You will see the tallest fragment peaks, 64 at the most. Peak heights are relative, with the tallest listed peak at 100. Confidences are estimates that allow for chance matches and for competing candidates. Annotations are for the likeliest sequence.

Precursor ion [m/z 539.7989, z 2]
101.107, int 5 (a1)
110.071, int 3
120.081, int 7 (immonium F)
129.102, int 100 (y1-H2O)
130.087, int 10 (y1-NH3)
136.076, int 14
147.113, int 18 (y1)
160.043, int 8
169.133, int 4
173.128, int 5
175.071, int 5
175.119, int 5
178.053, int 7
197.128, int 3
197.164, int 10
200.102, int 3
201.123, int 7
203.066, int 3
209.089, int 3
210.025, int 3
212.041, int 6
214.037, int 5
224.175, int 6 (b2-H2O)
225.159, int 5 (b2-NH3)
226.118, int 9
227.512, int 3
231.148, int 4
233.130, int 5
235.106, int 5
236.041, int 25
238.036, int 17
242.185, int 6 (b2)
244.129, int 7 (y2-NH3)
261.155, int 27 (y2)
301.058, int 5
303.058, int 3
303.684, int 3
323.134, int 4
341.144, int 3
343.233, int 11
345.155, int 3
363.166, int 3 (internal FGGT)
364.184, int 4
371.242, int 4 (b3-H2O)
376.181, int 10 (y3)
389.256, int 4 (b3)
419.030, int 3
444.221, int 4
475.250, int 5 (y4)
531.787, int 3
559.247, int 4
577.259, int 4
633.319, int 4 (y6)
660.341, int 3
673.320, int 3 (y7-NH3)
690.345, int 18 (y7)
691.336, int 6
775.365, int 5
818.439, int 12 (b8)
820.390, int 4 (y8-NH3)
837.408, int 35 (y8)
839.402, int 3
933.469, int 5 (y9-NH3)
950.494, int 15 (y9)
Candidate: KLFGGTVDNK, 0.99
PTMs: none; Chemical formula: C48H79N13O15; Monoisotopic mass: 1077.5819 Da; Share of listed intensity explained: 57%; Cleavages seen: 8 of 9; Order not shown by the fragments: G5-T6

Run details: Proteolysis: trypsin. The measurements were made on Q Exactive.